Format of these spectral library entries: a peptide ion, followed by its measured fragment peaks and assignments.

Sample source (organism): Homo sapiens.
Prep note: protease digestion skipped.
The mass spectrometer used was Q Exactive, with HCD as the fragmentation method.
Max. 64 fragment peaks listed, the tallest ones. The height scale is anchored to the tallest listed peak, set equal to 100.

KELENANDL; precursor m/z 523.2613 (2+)
(74.061; 9) (84.045; 12) [immonium E-18] (84.081; 43) [immonium K-17] (86.097; 100) [immonium L/I] (87.056; 7) [immonium N] (101.071; 10) (102.055; 17) [immonium E] (104.071; 14)
(110.072; 42) (120.081; 7) (122.081; 7) (129.102; 67) (132.102; 43) [y1] (136.076; 8) (159.076; 9) (173.092; 10)
(187.072; 8) (189.087; 7) (197.128; 8) (201.087; 15) (201.124; 12) (215.139; 6) (217.082; 8) (229.118; 9) [y2-18]
(230.078; 6) (233.150; 6) (240.134; 20) [b2-18] (242.150; 7) (243.134; 16) (247.129; 13) [y2] (258.144; 8) [b2] (369.178; 6)
(370.180; 11) (371.231; 11) [b3] (393.209; 5) (402.233; 11) (407.199; 15) (422.767; 8) (429.300; 9) (443.216; 9)
(457.216; 8) (465.293; 6) (465.792; 26) (466.750; 5) (473.725; 5) (500.271; 8) [b4] (504.767; 8) (513.829; 15)
(514.272; 6) (514.785; 13) (597.286; 6) [b5-17] (602.294; 5) (614.308; 6) [b5] (675.331; 8) (676.333; 11) (685.350; 9) [b6]
(745.460; 7) (751.396; 8) (786.379; 7) (799.394; 6) [b7] (813.391; 7) (897.391; 7) [b8-17] (914.417; 15) [b8] (915.415; 16) [b8 isotope]
Confidence in the match: near certain, 99%

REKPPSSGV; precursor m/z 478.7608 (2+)
(70.066; 55) [immonium P] (72.081; 30) [immonium V] (84.081; 8) [immonium K-17] (86.097; 10) (97.073; 4) (110.072; 4) (116.071; 4) (118.086; 24) [y1]
(119.752; 4) (129.102; 23) (145.061; 8) [int(SG)] (157.109; 7) (175.107; 27) [y2] (244.129; 4) [y3-18] (256.153; 17) [b4(2+)] (262.140; 13) [y3]
(284.663; 7) (286.150; 12) [b2] (290.663; 11) (299.669; 12) (303.176; 10) (304.679; 16) [b5(2+)] (334.200; 19) (339.189; 25) [b6-18(2+)]
(339.686; 4) [b6-17(2+)] (348.195; 55) [b6(2+)] (359.700; 7) (360.194; 7) (368.708; 4) (373.701; 21) (377.713; 12) (382.707; 32) [b7-18(2+)]
(391.711; 34) [b7(2+)] (393.206; 13) (397.221; 11) [b3-17] (402.210; 14) (406.223; 9) (411.216; 16) [b8-18(2+)] (414.247; 61) [b3] (420.223; 26) [b8(2+)]
(424.932; 4) (429.228; 100) (445.748; 4) (446.224; 20) [y5] (449.239; 4) (451.744; 7) (455.759; 35) (460.751; 26)
(469.757; 58) [precursor-18(2+)] (470.251; 53) [precursor-17(2+)] (483.269; 8) (493.288; 7) [b4-18] (511.299; 10) [b4] (525.272; 4) [y6-18] (543.278; 75) [y6] (608.354; 14) [b5]
(671.372; 3) [y7] (677.374; 13) [b6-18] (678.366; 4) (695.382; 14) [b6] (782.415; 10) [b7] (839.430; 8) [b8] (857.445; 8) (897.474; 4)
Confidence in the match: near certain, 99%

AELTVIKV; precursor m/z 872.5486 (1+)
(70.066; 5) (72.081; 16) [immonium V] (73.065; 51) (75.045; 14) (84.081; 7) [immonium K-17] (86.097; 29) [immonium L/I] (89.060; 8) (96.951; 3)
(104.071; 5) (113.060; 5) (120.081; 8) (122.081; 6) (129.091; 4) (129.102; 21) (131.070; 12) (133.086; 5)
(147.102; 100) (149.081; 8) (189.087; 9) (201.088; 5) [b2] (203.128; 6) (217.082; 17) (221.138; 5) (231.170; 9)
(242.186; 8) (246.181; 14) [y2] (251.151; 4) (258.109; 4) (314.172; 7) [b3] (359.265; 15) [y3] (364.149; 4) (371.193; 4)
(383.192; 6) (397.208; 15) [b4-18] (415.218; 12) [b4] (439.734; 4) (453.730; 5) (454.232; 6) (456.282; 5) (458.334; 4) [y4]
(460.776; 4) (486.295; 6) [a5] (489.270; 4) (489.768; 3) (496.277; 44) [b5-18] (502.765; 3) (503.265; 6) (503.767; 8)
(510.292; 4) (514.289; 29) [b5] (568.311; 7) (568.813; 12) (569.309; 17) (609.358; 11) [b6-18] (627.371; 11) [b6] (672.466; 4) [y6]
(755.466; 4) [b7] (773.467; 4) (774.357; 5) (775.352; 8) (854.537; 5) [precursor-18] (905.452; 4) (906.452; 6) (907.455; 6)
Confidence in the match: near certain, 99%

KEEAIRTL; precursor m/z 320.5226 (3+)
(69.071; 5) (70.066; 12) (72.081; 23) (74.061; 5) [immonium T] (84.045; 10) [immonium E-18] (84.081; 34) [immonium K-17] (86.061; 4) (86.097; 100) [immonium L/I]
(87.045; 4) (101.108; 3) [a1] (102.055; 10) [immonium E] (104.071; 33) (110.072; 7) (112.087; 3) [immonium R-17] (116.071; 15) (120.058; 4)
(120.081; 10) (122.081; 39) (123.117; 3) (129.102; 25) (132.102; 9) [y1] (134.081; 5) (136.076; 3) (138.091; 3)
(141.066; 4) (155.081; 2) (155.118; 3) (157.134; 4) (159.077; 3) (163.112; 4) (171.065; 4) (171.101; 4)
(173.092; 14) (181.122; 12) (188.071; 3) (189.087; 3) (193.138; 4) (199.133; 12) (201.087; 3) (202.107; 3)
(205.097; 7) (207.124; 3) (233.150; 2) [y2] (240.134; 8) [b2-18] (253.165; 2) (258.144; 4) [b2] (274.119; 3) (276.166; 4)
(302.196; 7) (351.166; 2) (364.208; 4) [b6(2+)] (369.176; 4) [b3-18] (371.239; 3) [y3-18] (372.224; 3) [y3-17] (387.187; 8) [b3] (389.251; 43) [y3]
(392.560; 4) (414.732; 2) [b7(2+)] (422.200; 2) (440.214; 4) [b4-18] (458.225; 9) [b4] (502.336; 18) [y4] (508.322; 3) (573.372; 3) [y5]
Confidence in the match: near certain, 99%

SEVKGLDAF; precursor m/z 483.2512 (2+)
(70.066; 12) (72.082; 16) [immonium V] (73.065; 6) (74.061; 3) (75.045; 3) (84.045; 4) [immonium E-18] (84.081; 16) [immonium K-17] (86.097; 60) [immonium L/I]
(102.055; 7) [immonium E] (104.071; 3) (118.086; 3) (120.081; 86) [immonium F] (122.081; 3) (126.055; 3) (129.102; 20) (131.070; 4)
(132.102; 13) (136.076; 9) (147.102; 21) (149.060; 2) (154.050; 6) (159.077; 3) [int(DA-28)] (166.057; 3) (166.086; 100) [y1]
(171.077; 7) (171.101; 16) (187.071; 5) [int(DA)] (189.087; 34) [a2] (201.087; 3) (203.103; 9) (203.128; 3) (217.082; 38) [b2]
(226.155; 4) (228.171; 5) [int(VK)] (231.097; 12) (237.123; 11) [y2] (245.186; 6) (249.124; 3) (262.148; 7) (286.139; 4) [int(GLD)]
(310.673; 3) (316.150; 3) [b3] (329.183; 2) (357.177; 8) [int(GLDA)] (357.249; 5) (368.228; 3) (377.709; 2) (396.224; 4)
(414.236; 6) [int(EVKG)] (467.255; 3) (485.272; 18) (513.310; 6) (584.341; 14) (586.352; 3) [a6] (614.351; 8) [b6] (650.351; 10) [y6]
(719.407; 9) (729.377; 16) [b7] (731.410; 5) [y7-18] (734.425; 3) (737.426; 2) (749.419; 20) [y7] (782.401; 3) [b8-18] (800.414; 12) [b8]
Confidence in the match: near certain, 99%

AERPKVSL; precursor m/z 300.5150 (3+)
(70.066; 12) [immonium P] (72.082; 30) [immonium V] (74.061; 8) (84.045; 8) [immonium E-18] (84.081; 10) [immonium K-17] (86.097; 88) [immonium L/I] (89.060; 9) (102.055; 7) [immonium E]
(102.092; 9) (104.071; 12) (120.081; 4) (122.081; 7) (123.117; 14) (129.102; 8) (132.102; 15) [y1] (133.086; 11)
(140.143; 7) (143.118; 5) (169.097; 4) (171.113; 4) (172.097; 17) (173.092; 10) [a2] (177.113; 5) (191.123; 4)
(193.138; 9) (200.128; 17) (201.087; 4) [b2] (201.136; 100) (202.107; 10) (214.144; 5) (218.104; 3) (219.134; 12) [y2]
(219.172; 7) (241.181; 4) (243.147; 8) (269.124; 4) (282.168; 4) (283.175; 26) (285.178; 5) (286.150; 5)
(296.682; 4) (302.196; 6) (332.200; 15) [b6-18(2+)] (335.187; 5) (340.196; 4) (341.205; 4) [b6(2+)] (345.239; 6) (349.202; 4)
(350.231; 11) [y6(2+)] (357.186; 5) [b3] (358.209; 5) (370.724; 15) (375.715; 5) [b7-18(2+)] (382.743; 5) (384.722; 10) [b7(2+)] (391.748; 17)
(405.745; 9) [y7-18(2+)] (414.751; 29) [y7(2+)] (443.309; 4) (471.267; 7) (556.397; 5) (582.330; 5) (610.368; 6) (669.365; 4)
Confidence in the match: near certain, 99%